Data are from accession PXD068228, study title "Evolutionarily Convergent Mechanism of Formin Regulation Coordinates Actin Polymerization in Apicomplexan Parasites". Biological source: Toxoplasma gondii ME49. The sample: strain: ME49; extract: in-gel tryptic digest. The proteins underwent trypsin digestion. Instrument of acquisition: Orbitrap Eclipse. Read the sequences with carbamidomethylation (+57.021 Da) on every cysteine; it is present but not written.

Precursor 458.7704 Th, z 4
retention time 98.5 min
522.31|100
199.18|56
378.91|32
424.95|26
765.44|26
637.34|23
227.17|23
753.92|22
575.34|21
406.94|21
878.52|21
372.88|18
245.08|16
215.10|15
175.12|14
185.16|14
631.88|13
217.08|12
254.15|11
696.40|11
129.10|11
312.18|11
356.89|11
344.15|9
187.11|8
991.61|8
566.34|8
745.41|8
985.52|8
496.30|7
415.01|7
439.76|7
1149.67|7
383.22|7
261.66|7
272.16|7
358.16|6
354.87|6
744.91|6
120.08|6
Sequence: LLVDELGTLLKDPLHR (0.99)
Modified residues: none
Molecular formula: C83H142N22O24
Theoretical neutral mass: 1831.0567 Da
Precursor mass error: -2.3 ppm
Intensity explained: 75%
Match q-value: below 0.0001
Protein: RNA pseudouridine synthase superfamily protein (TGME49_306660, S8EVM2)
Protein's organism: Toxoplasma gondii
Precursor neutral mass: 1831.052 Da
Residues the ladder does not order: G7-T8, P13-L14
Fragment annotation: 175.12 y1 +R | 312.18 y2 +H | 522.31 y4 +PL | 261.66 y4²⁺ | 637.34 y5 +D | 765.44 y6 +K | 383.22 y6²⁺ | 878.52 y7 +L | 439.76 y7²⁺ | 991.61 y8 +L | 496.30 y8²⁺ | 1149.67 y10 +GT | 575.34 y10²⁺ | 631.88 y11²⁺ +L | 696.40 y12²⁺ +E | 753.92 y13²⁺ +D | 227.17 b2 +LL | 566.34 y10-H2O²⁺ | 744.91 y13-H2O²⁺ | 745.41 y13-NH3²⁺ | 199.18 a2 | 187.11 int VD-CO | 215.10 int VD | 217.08 int DE-CO | 245.08 int DE | 254.15 int LGT-H2O | 272.16 int LGT | 344.15 int VDE | 358.16 int DEL